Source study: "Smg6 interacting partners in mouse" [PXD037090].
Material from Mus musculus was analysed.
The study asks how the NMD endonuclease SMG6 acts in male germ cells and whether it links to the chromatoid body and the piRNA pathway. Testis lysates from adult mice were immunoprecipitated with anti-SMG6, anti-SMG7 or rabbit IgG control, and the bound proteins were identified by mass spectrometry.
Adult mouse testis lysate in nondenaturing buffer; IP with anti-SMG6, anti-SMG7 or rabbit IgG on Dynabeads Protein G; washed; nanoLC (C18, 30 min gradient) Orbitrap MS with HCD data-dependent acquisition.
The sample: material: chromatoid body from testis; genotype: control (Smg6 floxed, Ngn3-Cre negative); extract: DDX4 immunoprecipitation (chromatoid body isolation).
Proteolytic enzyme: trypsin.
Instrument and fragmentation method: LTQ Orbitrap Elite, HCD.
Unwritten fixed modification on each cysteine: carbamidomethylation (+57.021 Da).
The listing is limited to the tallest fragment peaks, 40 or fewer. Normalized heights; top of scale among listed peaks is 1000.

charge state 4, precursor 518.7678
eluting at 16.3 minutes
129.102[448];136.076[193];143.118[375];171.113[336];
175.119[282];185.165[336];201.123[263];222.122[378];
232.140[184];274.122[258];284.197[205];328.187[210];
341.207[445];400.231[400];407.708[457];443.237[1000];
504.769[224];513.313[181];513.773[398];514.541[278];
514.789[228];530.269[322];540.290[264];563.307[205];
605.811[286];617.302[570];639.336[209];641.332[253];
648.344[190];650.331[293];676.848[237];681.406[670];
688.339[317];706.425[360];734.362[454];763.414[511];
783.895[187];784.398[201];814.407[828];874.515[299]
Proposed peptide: HQKDVFLSAVSTAASSPGNR (very likely, 90%)
Formula: C88H142N28O30
Monoisotopic mass: 2071.0447 Da
Mass error: -1.2 ppm
Explained intensity: 30%
Bond coverage: 7 of 19
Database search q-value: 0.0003
Protein: Tudor domain-containing protein 7 (Tdrd7, Q8K1H1)
Precursor neutral mass: 2071.042 Da
Order not fixed by the main ion series: H1-A9, S11-A13, P17-N19
Assignments:
- 175.119: y(1)
- 443.237: y(4)
- 222.122: y(4)++
- 530.269: y(5)
- 617.302: y(6)
- 688.339: y(7)
- 513.773: b(9)++
- 563.307: b(10)++
- 650.331: y(14)-H2O++
- 504.769: b(9)-H2O++
- 648.344: b(12)-H2O++